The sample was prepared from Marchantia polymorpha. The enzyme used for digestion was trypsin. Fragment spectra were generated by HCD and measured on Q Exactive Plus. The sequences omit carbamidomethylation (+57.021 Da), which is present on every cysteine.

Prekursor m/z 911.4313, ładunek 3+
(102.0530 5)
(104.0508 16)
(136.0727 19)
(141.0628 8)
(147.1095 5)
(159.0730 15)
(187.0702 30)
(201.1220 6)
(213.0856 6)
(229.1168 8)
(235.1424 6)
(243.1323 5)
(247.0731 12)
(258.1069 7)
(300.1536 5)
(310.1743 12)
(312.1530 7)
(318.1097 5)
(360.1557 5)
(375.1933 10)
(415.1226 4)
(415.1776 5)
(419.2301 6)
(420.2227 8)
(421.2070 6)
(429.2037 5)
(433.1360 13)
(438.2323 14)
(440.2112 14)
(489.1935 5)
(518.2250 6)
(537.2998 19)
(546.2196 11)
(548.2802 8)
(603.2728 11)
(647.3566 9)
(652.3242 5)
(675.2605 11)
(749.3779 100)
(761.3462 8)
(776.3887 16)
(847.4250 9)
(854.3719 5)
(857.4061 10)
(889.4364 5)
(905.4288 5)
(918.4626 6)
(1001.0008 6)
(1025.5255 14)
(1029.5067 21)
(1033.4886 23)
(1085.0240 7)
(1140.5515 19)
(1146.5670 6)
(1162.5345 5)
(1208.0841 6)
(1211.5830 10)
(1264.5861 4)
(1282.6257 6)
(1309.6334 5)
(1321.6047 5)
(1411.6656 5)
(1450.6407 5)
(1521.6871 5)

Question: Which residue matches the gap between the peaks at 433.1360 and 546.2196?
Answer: The gap amounts to 113.0836; the matching residue is leucine or isoleucine (L/I) at residue mass 113.0841.

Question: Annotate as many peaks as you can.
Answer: {"147.1095": "y1+ +K", "310.1743": "y2+ +Y", "438.2323": "y3+ +Q", "537.2998": "y4+ +V", "652.3242": "y5+ +D", "749.3779": "y6+ +P", "375.1933": "y6++", "1025.5255": "y8+ +LY", "1140.5515": "y9+ +D", "1211.5830": "y10+ +A", "1282.6257": "y11+ +A", "1411.6656": "y12+ +E", "1029.5067": "y18++", "1208.0841": "y21++ +DLE", "187.0702": "b2+ +GE", "318.1097": "b3+ +M", "433.1360": "b4+ +D", "546.2196": "b5+ +L", "675.2605": "b6+ +E", "1321.6047": "b12+", "1450.6407": "b13+ +E", "1521.6871": "b14+ +A", "761.3462": "b14++", "854.3719": "b16++ +AD", "420.2227": "y3-H2O+", "421.2070": "y3-NH3+", "1085.0240": "y19-H2O++", "1264.5861": "y22-H2O++", "415.1226": "b4-H2O+", "159.0730": "a2+", "518.2250": "a5+", "905.4288": "prec-H2O+++", "201.1220": "int(DL-CO)", "213.0856": "int(PD)", "229.1168": "int(DL)", "243.1323": "int(LE)", "247.0731": "int(MD)", "258.1069": "int(AAD)", "300.1536": "int(VEA)", "312.1530": "int(PDV)", "360.1557": "int(MDL)", "440.2112": "int(PDVQ)", "548.2802": "int(PLAHE)", "603.2728": "int(PDVQY)", "102.0530": "immonium E", "104.0508": "immonium M", "136.0727": "immonium Y"}

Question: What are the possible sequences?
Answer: GEMDLEPLAHEVEAADLYPDVQYK, confident